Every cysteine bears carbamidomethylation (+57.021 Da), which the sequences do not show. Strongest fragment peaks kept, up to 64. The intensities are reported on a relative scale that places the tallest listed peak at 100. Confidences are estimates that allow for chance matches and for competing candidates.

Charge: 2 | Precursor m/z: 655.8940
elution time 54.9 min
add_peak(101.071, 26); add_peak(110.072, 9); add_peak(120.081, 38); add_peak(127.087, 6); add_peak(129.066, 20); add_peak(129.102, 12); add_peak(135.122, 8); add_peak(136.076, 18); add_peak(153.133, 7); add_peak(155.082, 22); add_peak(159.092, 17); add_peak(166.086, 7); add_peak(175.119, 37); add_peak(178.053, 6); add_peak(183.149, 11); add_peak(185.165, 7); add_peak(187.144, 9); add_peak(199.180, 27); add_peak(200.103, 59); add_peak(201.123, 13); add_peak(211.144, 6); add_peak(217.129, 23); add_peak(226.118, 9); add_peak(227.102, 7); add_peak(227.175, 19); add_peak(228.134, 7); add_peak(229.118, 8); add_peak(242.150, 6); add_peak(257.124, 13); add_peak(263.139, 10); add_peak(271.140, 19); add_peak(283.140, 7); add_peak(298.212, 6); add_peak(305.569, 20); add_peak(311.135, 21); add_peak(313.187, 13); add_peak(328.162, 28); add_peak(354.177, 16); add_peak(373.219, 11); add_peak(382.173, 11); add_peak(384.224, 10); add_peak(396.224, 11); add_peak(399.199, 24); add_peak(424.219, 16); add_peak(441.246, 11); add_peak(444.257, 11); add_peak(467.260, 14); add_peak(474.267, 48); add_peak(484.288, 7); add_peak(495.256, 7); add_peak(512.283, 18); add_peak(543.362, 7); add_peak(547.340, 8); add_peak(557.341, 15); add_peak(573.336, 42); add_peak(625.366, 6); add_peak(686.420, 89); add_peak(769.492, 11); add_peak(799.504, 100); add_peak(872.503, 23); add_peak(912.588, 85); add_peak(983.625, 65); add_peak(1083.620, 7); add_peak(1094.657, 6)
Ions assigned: y1 at 175.12; y4 at 474.27; y5 at 573.34; y6 at 686.42; y7 at 799.50; y8 at 912.59; y9 at 983.63; b2 at 129.07; b3 at 200.10; b4 at 328.16; b5 at 399.20; b6 at 512.28; b7 at 625.37; y10-NH3 at 1094.66; y10-H2O++ at 547.34; b4-NH3 at 311.14; b5-NH3 at 382.17; b6-NH3 at 495.26; a2 at 101.07; a6 at 484.29; internal LI-CO at 199.18; internal LI at 227.18; internal GAQ at 257.12; internal AQA at 271.14; internal ALI at 298.21; internal QAL at 313.19; internal AQAL at 384.22
Assignment: AGAQALILVGLER [high, 99%]
Monoisotopic mass: 1309.7718 Da
From protein: Collagen alpha-3(VI) chain (Col6a3, E9PWQ3)
Taxon: Mus musculus
Precursor neutral mass: 1309.773 Da
Termini: one end was not made by the enzyme

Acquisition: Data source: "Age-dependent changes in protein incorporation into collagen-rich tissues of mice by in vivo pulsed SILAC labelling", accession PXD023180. This one is from Mus musculus. Proteolytic enzyme: trypsin. The technique used to fragment the peptides was HCD.